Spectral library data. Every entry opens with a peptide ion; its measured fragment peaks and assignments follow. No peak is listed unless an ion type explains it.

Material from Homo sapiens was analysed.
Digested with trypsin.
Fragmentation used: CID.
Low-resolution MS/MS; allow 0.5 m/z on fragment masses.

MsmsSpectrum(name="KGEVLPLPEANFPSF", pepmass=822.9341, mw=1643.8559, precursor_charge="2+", masses=np.array([350.23,351.24,414.34,497.38,527.39,528.32,682.50,737.54,738.53,908.48,909.50,963.63,1034.51,1035.57,1118.67,1119.66,1148.75,1231.78,1232.74,1295.78,1296.78]), heights=np.array([39,11,11,9,47,13,12,61,27,52,29,10,13,9,43,28,14,13,10,100,54]), ion=["y3","y3 isotope","b4","y4","b5","b5 isotope","y6","b7","b7 isotope","y8","y8 isotope","b9","b10","b10 isotope","y10","y10 isotope","b11","y11","y11 isotope","b12","b12 isotope"])
Confidence: secure, 99%

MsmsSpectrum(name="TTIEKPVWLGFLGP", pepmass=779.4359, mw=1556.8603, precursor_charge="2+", masses=np.array([286.35,445.33,490.38,563.60,573.35,574.46,603.43,604.47,628.12,637.10,693.66,722.12,769.52,789.60,955.63,956.66,985.65,986.63,1068.71,1069.75,1113.75,1242.84,1272.83,1273.89,1385.97,1386.98,1443.03]), heights=np.array([12,20,24,8,27,7,36,8,7,71,58,100,17,9,36,18,33,19,59,31,10,10,37,27,43,41,18]), ion=["y3","b4","y5","b10++","b5","b5 isotope","y6","y6 isotope","b11-H2O++","b11++","b12++","b13++","b7","y7","b8","b8 isotope","y9","y9 isotope","b9","b9 isotope","y10","y11","b11","b11 isotope","b12","b12 isotope","b13"])
Confidence: secure, 99%

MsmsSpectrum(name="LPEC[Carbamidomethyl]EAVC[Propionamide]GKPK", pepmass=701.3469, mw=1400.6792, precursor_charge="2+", masses=np.array([226.16,244.17,340.39,429.34,472.27,587.51,596.50,603.42,604.39,629.27,636.05,645.09,672.40,682.47,773.53,799.50,800.52,902.55,903.62,973.56,1062.66,1158.65,1159.66,1191.67,1192.70]), heights=np.array([4,10,3,8,4,16,14,15,6,9,12,100,9,20,12,10,5,8,4,6,16,25,11,8,5]), ion=["y2-H2O","y2","b3","y4","a4","y10-H2O++","y10++","y5","y5 isotope","b5","y11-H2O++","y11++","a6","b6-H2O","y7","b7","b7 isotope","y8","y8 isotope","b8","y9","b10","b10 isotope","y10","y10 isotope"])
Confidence: probable, 90%